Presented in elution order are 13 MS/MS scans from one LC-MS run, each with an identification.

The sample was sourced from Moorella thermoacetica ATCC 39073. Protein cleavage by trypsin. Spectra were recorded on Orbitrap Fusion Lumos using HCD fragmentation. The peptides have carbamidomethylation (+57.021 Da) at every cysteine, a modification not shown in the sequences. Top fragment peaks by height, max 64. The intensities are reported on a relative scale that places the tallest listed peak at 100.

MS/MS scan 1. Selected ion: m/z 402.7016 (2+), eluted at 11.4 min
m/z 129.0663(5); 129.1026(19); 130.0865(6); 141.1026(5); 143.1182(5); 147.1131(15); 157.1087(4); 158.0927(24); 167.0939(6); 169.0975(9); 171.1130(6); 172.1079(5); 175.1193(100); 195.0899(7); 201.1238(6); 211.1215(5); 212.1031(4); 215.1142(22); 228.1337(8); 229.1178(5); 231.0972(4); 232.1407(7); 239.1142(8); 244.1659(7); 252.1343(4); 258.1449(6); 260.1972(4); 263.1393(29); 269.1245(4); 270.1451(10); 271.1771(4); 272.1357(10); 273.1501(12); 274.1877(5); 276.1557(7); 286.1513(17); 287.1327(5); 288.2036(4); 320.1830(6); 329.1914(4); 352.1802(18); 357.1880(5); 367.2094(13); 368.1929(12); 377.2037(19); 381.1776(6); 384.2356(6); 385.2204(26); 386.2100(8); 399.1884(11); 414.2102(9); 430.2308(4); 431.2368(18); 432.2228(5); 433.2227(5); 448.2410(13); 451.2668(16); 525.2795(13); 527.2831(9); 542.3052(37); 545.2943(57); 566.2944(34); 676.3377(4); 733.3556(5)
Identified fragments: 147.1131 [y1 +K] | 276.1557 [y2 +E] | 377.2037 [y3 +T] | 448.2410 [y4 +A] | 545.2943 [y5 +P] | 273.1501 [y5++] | 676.3377 [y6 +M] | 733.3556 [y7 +G] | 129.0663 [b2 +AG] | 129.1026 [y1-H2O] | 130.0865 [y1-NH3] | 258.1449 [y2-H2O] | 430.2308 [y4-H2O] | 527.2831 [y5-H2O] | 252.1343 [int. PAT-H2O] | 270.1451 [int. PAT] | 399.1884 [int. PATE]
Proposed peptides:
1. AGMPATEK | near certain, 99%
Formula: C33H57N9O12S
Share of listed intensity explained: 26%
Bonds covered: 7 of 7

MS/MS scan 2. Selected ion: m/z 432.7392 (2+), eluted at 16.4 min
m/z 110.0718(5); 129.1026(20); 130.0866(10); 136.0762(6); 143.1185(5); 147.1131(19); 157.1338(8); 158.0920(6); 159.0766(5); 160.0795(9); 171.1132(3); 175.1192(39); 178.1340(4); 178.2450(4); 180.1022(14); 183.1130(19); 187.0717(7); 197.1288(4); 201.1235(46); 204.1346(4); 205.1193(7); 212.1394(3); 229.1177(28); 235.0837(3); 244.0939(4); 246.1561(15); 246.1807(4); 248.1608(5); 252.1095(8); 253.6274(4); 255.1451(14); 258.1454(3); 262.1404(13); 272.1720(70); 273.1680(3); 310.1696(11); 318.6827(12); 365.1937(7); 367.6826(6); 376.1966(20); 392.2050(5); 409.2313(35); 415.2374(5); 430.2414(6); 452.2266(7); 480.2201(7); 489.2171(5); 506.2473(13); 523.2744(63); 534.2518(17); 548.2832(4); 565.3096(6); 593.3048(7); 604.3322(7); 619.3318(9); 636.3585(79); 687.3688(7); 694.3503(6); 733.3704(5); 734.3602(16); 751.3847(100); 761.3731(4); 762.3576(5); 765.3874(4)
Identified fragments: 175.1192 [y1 +R] | 272.1720 [y2 +P] | 409.2313 [y3 +H] | 523.2744 [y4 +N] | 262.1404 [y4++] | 636.3585 [y5 +L] | 318.6827 [y5++] | 751.3847 [y6 +D] | 376.1966 [y6++] | 229.1177 [b2 +LD] | 593.3048 [b5 +LNH] | 158.0920 [y1-NH3] | 255.1451 [y2-NH3] | 392.2050 [y3-NH3] | 506.2473 [y4-NH3] | 253.6274 [y4-NH3++] | 619.3318 [y5-NH3] | 310.1696 [y5-NH3++] | 733.3704 [y6-H2O] | 734.3602 [y6-NH3] | 367.6826 [y6-NH3++] | 201.1235 [a2] | 565.3096 [a5] | 252.1095 [int. NH] | 365.1937 [int. LNH] | 480.2201 [int. DLNH] | 110.0718 [imm(H)]
Proposed peptides:
1. LDLNHPR | near certain, 99%
Formula: C37H61N13O11
Share of listed intensity explained: 71%
Bonds covered: 6 of 6

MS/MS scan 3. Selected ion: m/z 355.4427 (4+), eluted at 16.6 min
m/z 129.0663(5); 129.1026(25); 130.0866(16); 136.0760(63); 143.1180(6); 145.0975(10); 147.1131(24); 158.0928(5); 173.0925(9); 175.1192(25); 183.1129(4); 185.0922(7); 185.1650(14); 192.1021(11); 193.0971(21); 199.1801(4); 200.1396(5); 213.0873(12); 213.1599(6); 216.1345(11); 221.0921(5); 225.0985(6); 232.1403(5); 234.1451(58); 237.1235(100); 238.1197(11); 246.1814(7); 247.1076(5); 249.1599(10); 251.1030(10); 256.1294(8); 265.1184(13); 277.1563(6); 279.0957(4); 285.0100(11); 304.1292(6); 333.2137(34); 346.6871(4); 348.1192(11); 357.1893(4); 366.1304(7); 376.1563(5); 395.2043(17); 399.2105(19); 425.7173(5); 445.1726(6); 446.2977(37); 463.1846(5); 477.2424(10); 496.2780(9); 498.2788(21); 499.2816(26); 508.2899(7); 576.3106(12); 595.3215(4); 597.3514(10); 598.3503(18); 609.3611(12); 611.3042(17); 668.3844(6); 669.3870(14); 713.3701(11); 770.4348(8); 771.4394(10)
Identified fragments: 175.1192 [y1 +R] | 477.2424 [y4 +SNT] | 576.3106 [y5 +V] | 713.3701 [y6 +H] | 357.1893 [y6++] | 425.7173 [y7++ +H] | 158.0928 [y1-NH3] | 199.1801 [a2]
Proposed peptides:
1. IINIDHHVSNTR | very likely, 90%
Formula: C60H99N21O19
Share of listed intensity explained: 8%
Bonds covered: 5 of 11
Probable co-eluting peptide: AGYTAVVSHR/3 at m/z 354.19, with 129.0663 [b2] | 399.2105 [y3] | 498.2788 [y4] | 597.3514 [y5] | 668.3844 [y6]

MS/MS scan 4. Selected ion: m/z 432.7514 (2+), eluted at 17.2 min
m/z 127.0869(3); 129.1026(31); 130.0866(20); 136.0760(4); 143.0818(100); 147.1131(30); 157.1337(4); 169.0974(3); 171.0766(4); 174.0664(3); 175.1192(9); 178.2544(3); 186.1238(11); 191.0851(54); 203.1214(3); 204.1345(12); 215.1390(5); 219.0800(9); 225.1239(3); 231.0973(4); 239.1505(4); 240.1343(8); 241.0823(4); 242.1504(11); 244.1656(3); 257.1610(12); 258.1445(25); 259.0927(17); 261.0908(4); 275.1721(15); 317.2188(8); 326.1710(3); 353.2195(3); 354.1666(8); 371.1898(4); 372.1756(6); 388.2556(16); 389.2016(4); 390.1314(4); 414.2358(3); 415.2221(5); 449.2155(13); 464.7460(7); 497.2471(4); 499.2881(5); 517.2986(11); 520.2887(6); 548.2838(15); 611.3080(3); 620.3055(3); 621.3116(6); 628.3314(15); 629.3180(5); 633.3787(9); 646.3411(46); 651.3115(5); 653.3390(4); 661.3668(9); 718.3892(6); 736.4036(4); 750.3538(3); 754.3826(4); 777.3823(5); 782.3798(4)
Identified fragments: 147.1131 [y1 +K] | 204.1345 [y2 +G] | 317.2188 [y3 +L] | 449.2155 [b3 +RYE] | 548.2838 [b4 +V] | 661.3668 [b5 +L] | 718.3892 [b6 +G] | 129.1026 [y1-H2O] | 130.0866 [y1-NH3] | 186.1238 [y2-H2O] | 520.2887 [a4] | 136.0760 [imm(Y)]
Proposed peptides:
1. RYEVLGK | near certain, 98%
Formula: C39H65N11O11
Share of listed intensity explained: 24%
Bonds covered: 4 of 6
Probable co-eluting peptide: SMEELQK/2 at m/z 432.71, with 219.0800 [b2] | 275.1721 [y2] | 388.2556 [y3] | 517.2986 [y4] | 646.3411 [y5] | 777.3823 [y6]

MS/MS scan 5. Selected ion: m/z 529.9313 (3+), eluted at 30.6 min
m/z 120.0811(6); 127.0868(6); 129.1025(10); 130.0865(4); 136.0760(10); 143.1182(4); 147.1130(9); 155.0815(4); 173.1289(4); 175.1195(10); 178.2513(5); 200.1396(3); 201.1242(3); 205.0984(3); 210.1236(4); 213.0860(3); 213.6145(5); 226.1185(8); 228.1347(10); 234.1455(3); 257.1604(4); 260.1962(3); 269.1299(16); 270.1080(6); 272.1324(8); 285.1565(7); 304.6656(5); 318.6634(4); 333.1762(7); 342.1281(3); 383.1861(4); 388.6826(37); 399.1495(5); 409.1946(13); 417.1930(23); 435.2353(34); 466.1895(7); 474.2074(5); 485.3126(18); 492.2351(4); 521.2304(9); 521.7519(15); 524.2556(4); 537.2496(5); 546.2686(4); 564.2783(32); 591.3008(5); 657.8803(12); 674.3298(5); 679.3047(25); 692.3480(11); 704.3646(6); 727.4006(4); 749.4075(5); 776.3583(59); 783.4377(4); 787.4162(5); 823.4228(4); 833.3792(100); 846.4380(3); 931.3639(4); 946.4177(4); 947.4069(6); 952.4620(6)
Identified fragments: 147.1130 [y1 +K] | 333.1762 [y3 +GE] | 823.4228 [y7] | 952.4620 [y8 +E] | 272.1324 [b2 +RD] | 409.1946 [b3 +H] | 205.0984 [b3++] | 537.2496 [b4 +Q] | 269.1299 [b4++] | 318.6634 [b5++ +V] | 383.1861 [b6++ +E] | 129.1025 [y1-H2O] | 130.0865 [y1-NH3] | 704.3646 [y6-H2O] | 524.2556 [prec-NH3+++] | 120.0811 [imm(F)]
Proposed peptides:
1. RDHQVETEFLGEK | very likely, 90%
Formula: C68H106N20O24
Share of listed intensity explained: 16%
Bonds covered: 7 of 12
Probable co-eluting peptide: GGIGPDEPYR/2 at m/z 530.76, with 175.1195 [y1] | 228.1347 [b3] | 285.1565 [b4] | 435.2353 [y3] | 564.2783 [y4] | 679.3047 [y5] | 776.3583 [y6] | 833.3792 [y7]

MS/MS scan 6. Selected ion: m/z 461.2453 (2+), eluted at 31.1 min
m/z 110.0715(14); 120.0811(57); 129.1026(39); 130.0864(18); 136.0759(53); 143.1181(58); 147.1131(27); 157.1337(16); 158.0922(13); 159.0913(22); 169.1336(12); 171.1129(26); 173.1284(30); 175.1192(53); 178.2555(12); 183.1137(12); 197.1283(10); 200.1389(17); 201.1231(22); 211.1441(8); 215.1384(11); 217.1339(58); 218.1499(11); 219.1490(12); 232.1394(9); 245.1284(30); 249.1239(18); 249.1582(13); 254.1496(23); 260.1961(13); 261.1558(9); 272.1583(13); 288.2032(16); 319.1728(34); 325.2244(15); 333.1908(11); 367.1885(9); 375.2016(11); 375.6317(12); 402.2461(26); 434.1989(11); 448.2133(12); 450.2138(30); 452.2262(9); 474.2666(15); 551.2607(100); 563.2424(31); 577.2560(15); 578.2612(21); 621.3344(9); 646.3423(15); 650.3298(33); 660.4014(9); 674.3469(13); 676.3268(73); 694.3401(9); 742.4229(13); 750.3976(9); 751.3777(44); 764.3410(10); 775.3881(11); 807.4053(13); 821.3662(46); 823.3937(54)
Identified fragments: 175.1192 [y1 +R] | 450.2138 [y4 +GMS] | 551.2607 [y5 +T] | 650.3298 [y6 +V] | 751.3777 [y7 +T] | 171.1129 [b2 +GL] | 272.1583 [b3 +T] | 158.0922 [y1-NH3] | 367.1885 [y7-H2O++] | 254.1496 [b3-H2O] | 143.1181 [a2]
Proposed peptides:
1. GLTVTGMSR | near certain, 99%
Formula: C37H68N12O13S
Share of listed intensity explained: 27%
Bonds covered: 5 of 8

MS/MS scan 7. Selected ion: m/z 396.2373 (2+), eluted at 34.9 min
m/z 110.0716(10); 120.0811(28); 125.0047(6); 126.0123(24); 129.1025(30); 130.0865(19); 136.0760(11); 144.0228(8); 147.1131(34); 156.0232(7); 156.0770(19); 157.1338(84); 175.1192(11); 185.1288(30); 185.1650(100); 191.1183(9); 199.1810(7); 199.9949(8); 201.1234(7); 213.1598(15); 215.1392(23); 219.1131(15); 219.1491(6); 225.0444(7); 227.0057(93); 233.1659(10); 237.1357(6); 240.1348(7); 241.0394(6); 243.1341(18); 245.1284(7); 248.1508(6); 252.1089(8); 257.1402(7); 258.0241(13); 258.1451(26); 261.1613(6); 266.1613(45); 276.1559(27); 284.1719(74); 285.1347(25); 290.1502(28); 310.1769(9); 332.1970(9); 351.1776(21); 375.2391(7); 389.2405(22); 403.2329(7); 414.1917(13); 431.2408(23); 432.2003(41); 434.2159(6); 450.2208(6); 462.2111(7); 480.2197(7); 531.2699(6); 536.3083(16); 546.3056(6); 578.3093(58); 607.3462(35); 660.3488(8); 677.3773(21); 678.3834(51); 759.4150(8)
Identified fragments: 147.1131 [y1 +K] | 276.1559 [y2 +E] | 389.2405 [y3 +I] | 536.3083 [y4 +F] | 607.3462 [y5 +A] | 678.3834 [y6 +A] | 185.1288 [b2 +LA] | 403.2329 [b4 +AF] | 129.1025 [y1-H2O] | 130.0865 [y1-NH3] | 258.1451 [y2-H2O] | 157.1338 [a2] | 375.2391 [a4] | 290.1502 [int. AAF] | 332.1970 [int. AFI] | 120.0811 [imm(F)]
Proposed peptides:
1. LAAFIEK | near certain, 99%
Formula: C38H62N8O10
Share of listed intensity explained: 34%
Bonds covered: 6 of 6

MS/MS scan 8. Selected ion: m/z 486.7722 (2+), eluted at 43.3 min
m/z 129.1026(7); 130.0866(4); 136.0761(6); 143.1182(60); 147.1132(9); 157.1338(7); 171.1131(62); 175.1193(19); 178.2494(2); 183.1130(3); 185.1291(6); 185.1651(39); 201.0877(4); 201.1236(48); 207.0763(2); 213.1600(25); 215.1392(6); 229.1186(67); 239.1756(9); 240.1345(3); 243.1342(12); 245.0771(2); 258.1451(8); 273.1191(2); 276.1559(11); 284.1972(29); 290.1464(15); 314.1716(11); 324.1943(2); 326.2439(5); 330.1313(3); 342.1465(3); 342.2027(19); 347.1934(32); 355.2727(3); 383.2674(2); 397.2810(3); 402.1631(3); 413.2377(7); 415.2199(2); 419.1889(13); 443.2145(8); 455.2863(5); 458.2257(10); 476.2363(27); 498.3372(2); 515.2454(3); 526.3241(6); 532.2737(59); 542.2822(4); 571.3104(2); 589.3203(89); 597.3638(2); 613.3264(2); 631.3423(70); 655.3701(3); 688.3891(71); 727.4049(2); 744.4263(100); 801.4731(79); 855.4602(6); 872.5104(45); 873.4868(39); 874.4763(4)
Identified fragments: 175.1193 [y1 +R] | 290.1464 [y2 +D] | 419.1889 [y3 +E] | 532.2737 [y4 +L] | 631.3423 [y5 +V] | 744.4263 [y6 +I] | 229.1186 [b2 +VE] | 342.2027 [b3 +I] | 273.1191 [y2-NH3] | 402.1631 [y3-NH3] | 515.2454 [y4-NH3] | 613.3264 [y5-H2O] | 727.4049 [y6-NH3] | 855.4602 [y7-H2O] | 324.1943 [b3-H2O] | 201.1236 [a2] | 326.2439 [int. IVL] | 455.2863 [int. EIVL]
Proposed peptides:
1. VEIVLEDR | near certain, 99%
Formula: C42H73N11O15
Share of listed intensity explained: 36%
Bonds covered: 6 of 7

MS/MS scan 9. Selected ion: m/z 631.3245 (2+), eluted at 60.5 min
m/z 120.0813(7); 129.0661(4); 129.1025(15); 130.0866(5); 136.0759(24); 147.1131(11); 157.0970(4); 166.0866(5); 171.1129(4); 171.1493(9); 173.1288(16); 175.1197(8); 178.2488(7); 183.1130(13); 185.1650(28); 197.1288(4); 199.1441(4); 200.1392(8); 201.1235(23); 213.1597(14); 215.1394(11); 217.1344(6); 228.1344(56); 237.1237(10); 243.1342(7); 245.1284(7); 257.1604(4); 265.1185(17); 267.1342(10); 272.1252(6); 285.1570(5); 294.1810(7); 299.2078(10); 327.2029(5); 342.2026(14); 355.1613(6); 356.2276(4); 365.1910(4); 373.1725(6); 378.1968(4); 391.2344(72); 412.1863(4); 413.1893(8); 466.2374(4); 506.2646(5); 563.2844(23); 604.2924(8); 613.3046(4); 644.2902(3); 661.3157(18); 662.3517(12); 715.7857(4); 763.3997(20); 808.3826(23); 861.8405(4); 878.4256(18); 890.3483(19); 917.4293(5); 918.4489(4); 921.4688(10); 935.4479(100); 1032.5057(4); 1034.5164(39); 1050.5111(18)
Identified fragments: 147.1131 [y1 +K] | 294.1810 [y2 +F] | 391.2344 [y3 +P] | 506.2646 [y4 +D] | 563.2844 [y5 +G] | 662.3517 [y6 +V] | 763.3997 [y7 +T] | 878.4256 [y8 +D] | 935.4479 [y9 +G] | 1034.5164 [y10 +V] | 129.0661 [b2 +AG] | 228.1344 [b3 +V] | 327.2029 [b4 +V] | 129.1025 [y1-H2O] | 130.0866 [y1-NH3] | 917.4293 [y9-H2O] | 200.1392 [a3] | 299.2078 [a4] | 157.0970 [int. GV] | 171.1493 [int. VV-CO] | 173.1288 [int. TV-CO] | 183.1130 [int. TV-H2O] | 199.1441 [int. VV] | 201.1235 [int. TV] | 217.1344 [int. PF-CO] | 245.1284 [int. PF] | 272.1252 [int. VGD] | 373.1725 [int. VGDT] | 120.0813 [imm(F)]
Proposed peptides:
1. AGVVGDTVGDPFK | near certain, 99%
Formula: C56H88N14O19
Share of listed intensity explained: 61%
Bonds covered: 11 of 12
Probable co-eluting peptide: VIEIFGPESSGK/2 at m/z 631.84, with 213.1597 [b2] | 342.2026 [b3] | 378.1968 [y4] | 604.2924 [y6] | 661.3157 [y7] | 808.3826 [y8] | 921.4688 [y9] | 1050.5111 [y10]

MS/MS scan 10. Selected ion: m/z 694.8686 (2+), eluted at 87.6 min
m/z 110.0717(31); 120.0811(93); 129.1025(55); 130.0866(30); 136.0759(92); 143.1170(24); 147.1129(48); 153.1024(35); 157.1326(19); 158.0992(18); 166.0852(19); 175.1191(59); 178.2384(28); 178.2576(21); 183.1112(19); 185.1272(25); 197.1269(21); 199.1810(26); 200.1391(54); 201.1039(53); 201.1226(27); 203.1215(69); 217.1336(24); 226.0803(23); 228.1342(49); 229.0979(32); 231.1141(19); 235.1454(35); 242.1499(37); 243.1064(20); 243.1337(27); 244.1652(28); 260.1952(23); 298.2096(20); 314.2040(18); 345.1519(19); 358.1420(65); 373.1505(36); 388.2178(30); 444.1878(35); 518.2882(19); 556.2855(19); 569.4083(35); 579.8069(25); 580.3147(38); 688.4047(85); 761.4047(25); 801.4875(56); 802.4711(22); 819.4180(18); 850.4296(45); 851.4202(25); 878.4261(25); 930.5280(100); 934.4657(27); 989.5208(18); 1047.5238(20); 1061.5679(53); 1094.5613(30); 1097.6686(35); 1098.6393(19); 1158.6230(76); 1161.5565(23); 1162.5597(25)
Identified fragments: 175.1191 [y1 +R] | 518.2882 [y4 +TLE] | 688.4047 [y6 +GI] | 801.4875 [y7 +L] | 930.5280 [y8 +E] | 1061.5679 [y9 +M] | 1158.6230 [y10 +P] | 579.8069 [y10++] | 231.1141 [b2 +MV] | 203.1215 [a2] | 358.1420 [int. PME]
Proposed peptides:
1. MVPMELGITLER | near certain, 99%
Formula: C60H105N15O18S2
Share of listed intensity explained: 28%
Bonds covered: 7 of 11

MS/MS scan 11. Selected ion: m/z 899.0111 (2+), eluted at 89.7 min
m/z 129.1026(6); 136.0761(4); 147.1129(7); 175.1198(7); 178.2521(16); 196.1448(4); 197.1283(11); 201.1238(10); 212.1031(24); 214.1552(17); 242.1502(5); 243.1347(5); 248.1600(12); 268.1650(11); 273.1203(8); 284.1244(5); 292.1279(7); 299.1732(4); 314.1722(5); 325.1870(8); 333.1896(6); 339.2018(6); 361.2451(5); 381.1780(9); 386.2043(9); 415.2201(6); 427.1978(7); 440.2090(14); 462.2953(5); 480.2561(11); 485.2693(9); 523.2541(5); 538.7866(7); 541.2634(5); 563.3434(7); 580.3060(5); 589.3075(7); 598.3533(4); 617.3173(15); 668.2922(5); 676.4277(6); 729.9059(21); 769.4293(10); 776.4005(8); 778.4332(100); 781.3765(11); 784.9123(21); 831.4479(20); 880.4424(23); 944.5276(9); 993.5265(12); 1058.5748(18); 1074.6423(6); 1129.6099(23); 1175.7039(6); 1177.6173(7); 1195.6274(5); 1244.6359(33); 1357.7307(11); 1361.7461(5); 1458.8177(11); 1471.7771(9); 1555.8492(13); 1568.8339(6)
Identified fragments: 147.1129 [y1 +K] | 248.1600 [y2 +T] | 361.2451 [y3 +L] | 462.2953 [y4 +T] | 563.3434 [y5 +T] | 676.4277 [y6 +I] | 1074.6423 [y10] | 1175.7039 [y11 +T] | 1361.7461 [y13 +GE] | 1458.8177 [y14 +P] | 729.9059 [y14++] | 1555.8492 [y15 +P] | 778.4332 [y15++] | 242.1502 [b2 +QL] | 339.2018 [b3 +P] | 129.1026 [y1-H2O] | 769.4293 [y15-H2O++] | 214.1552 [a2] | 284.1244 [int. PGE] | 381.1780 [int. PPGE]
Proposed peptides:
1. QLPPGETGELVITTLTK | very likely, 90%
Formula: C80H137N19O27
Share of listed intensity explained: 37%
Bonds covered: 11 of 16

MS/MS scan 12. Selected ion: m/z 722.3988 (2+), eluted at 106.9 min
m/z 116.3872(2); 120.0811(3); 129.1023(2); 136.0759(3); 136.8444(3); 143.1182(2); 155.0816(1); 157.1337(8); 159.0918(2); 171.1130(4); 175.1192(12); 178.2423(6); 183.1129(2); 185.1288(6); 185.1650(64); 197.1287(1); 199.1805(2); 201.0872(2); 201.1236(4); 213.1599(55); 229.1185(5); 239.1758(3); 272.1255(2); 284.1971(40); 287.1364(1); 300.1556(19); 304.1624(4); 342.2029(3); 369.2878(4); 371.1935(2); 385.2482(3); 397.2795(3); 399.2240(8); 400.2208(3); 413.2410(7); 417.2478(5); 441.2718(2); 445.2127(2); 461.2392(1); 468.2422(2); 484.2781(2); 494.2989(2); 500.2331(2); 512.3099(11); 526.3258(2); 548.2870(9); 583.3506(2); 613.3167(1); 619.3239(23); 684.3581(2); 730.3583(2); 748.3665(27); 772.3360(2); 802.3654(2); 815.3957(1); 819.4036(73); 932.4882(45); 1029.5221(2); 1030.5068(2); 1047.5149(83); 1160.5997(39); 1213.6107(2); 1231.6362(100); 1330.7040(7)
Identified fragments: 175.1192 [y1 +R] | 304.1624 [y2 +E] | 417.2478 [y3 +L] | 548.2870 [y4 +M] | 619.3239 [y5 +A] | 748.3665 [y6 +E] | 819.4036 [y7 +A] | 932.4882 [y8 +I] | 1047.5149 [y9 +D] | 1160.5997 [y10 +L] | 1231.6362 [y11 +A] | 1330.7040 [y12 +V] | 213.1599 [b2 +IV] | 284.1971 [b3 +A] | 397.2795 [b4 +L] | 512.3099 [b5 +D] | 287.1364 [y2-NH3] | 400.2208 [y3-NH3] | 730.3583 [y6-H2O] | 494.2989 [b5-H2O] | 185.1650 [a2] | 369.2878 [a4] | 143.1182 [int. VA-CO] | 157.1337 [int. AL-CO] | 171.1130 [int. VA] | 185.1288 [int. AL] | 201.0872 [int. AE] | 201.1236 [int. LD-CO] | 229.1185 [int. LD] | 272.1255 [int. AEA] | 300.1556 [int. ALD] | 342.2029 [int. LDI] | 399.2240 [int. VALD] | 413.2410 [int. ALDI] | 445.2127 [int. EAML]
Proposed peptides:
1. IVALDIAEAMLER | near certain, 99%
Formula: C63H110N16O20S
Share of listed intensity explained: 92%
Bonds covered: 12 of 12

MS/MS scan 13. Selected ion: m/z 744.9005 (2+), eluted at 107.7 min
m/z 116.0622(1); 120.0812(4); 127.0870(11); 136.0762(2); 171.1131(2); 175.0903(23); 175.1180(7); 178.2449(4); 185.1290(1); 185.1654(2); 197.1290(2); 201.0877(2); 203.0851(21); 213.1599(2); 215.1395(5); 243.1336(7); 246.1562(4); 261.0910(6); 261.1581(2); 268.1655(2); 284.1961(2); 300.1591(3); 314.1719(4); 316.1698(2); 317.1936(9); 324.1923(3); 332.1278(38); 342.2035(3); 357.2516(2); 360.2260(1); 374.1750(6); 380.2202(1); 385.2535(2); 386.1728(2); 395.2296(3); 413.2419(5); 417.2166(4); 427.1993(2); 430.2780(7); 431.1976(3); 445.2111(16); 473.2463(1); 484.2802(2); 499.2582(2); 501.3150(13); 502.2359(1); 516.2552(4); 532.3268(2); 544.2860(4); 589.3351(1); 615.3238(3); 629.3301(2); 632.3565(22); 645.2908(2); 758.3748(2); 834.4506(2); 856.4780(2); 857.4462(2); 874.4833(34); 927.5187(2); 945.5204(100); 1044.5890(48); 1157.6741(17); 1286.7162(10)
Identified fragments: 175.1180 [y1 +R] | 246.1562 [y2 +A] | 317.1936 [y3 +A] | 430.2780 [y4 +I] | 501.3150 [y5 +A] | 632.3565 [y6 +M] | 874.4833 [y8 +EL] | 945.5204 [y9 +A] | 1044.5890 [y10 +V] | 1157.6741 [y11 +L] | 1286.7162 [y12 +E] | 203.0851 [b2 +AM] | 332.1278 [b3 +E] | 445.2111 [b4 +L] | 544.2860 [b5 +V] | 615.3238 [b6 +A] | 857.4462 [b8 +EL] | 856.4780 [y8-H2O] | 427.1993 [b4-H2O] | 175.0903 [a2] | 417.2166 [a4] | 171.1131 [int. VA] | 185.1290 [int. AI] | 185.1654 [int. LV-CO] | 201.0877 [int. AE] | 213.1599 [int. LV] | 215.1395 [int. EL-CO] | 243.1336 [int. EL] | 261.0910 [int. ME] | 284.1961 [int. LVA] | 314.1719 [int. AEL] | 316.1698 [int. LMA] | 324.1923 [int. ELV-H2O] | 342.2035 [int. ELV] | 374.1750 [int. MEL] | 413.2419 [int. ELVA] | 473.2463 [int. MELV]
Proposed peptides:
1. AMELVAELMAIAAR | near certain, 99%
Formula: C64H113N17O19S2
Share of listed intensity explained: 86%
Bonds covered: 11 of 13